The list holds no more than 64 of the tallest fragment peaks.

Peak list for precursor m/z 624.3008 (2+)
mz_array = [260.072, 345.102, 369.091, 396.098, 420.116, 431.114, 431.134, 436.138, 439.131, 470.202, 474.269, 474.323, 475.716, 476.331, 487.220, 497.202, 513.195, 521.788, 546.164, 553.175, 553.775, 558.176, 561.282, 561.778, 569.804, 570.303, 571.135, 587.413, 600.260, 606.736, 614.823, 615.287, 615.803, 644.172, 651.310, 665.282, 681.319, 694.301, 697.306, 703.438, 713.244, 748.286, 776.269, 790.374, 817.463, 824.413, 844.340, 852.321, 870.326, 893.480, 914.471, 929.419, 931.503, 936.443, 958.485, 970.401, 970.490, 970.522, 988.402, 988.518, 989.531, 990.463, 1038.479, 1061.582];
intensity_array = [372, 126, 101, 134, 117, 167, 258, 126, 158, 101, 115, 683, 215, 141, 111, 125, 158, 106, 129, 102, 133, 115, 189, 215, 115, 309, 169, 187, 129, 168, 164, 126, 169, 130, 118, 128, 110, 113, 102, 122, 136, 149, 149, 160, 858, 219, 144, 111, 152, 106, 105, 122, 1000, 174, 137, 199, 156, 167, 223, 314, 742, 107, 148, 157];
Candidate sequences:
1. (+27.99)-C(+57.02)AGNDDIITIK [90%]
Modifications: formylation on the N-terminus and carbamidomethylation on C1 | Elemental formula: C51H86N14O20S | Monoisotopic mass: 1246.5864 Da | Mass error: +0.6 ppm | Matched intensity: 40% | Bond coverage: 7 of 10 | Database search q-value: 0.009 | Residues whose order the peaks leave open: C1-A2, I8-T9, I10-K11
Matched peaks: 260.072 b2 | 345.102 internal NDD | 431.134 b4 | 474.323 y4 | 546.164 b5 | 587.413 y5 | 615.287 precursor-H2O²⁺ | 644.172 b6-NH3 | 817.463 y7 | 870.326 b8-NH3 | 914.471 y8-NH3 | 931.503 y8 | 970.401 b9-H2O | 970.522 y9-H2O | 988.402 b9 | 988.518 y9

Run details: Species sampled: Arabidopsis thaliana. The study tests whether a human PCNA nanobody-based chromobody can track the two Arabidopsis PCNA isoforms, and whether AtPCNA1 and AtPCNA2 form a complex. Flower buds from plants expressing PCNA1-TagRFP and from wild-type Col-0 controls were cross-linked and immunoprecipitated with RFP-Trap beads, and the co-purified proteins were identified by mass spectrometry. Proteolysis: trypsin. Instrument used: timsTOF Pro 2.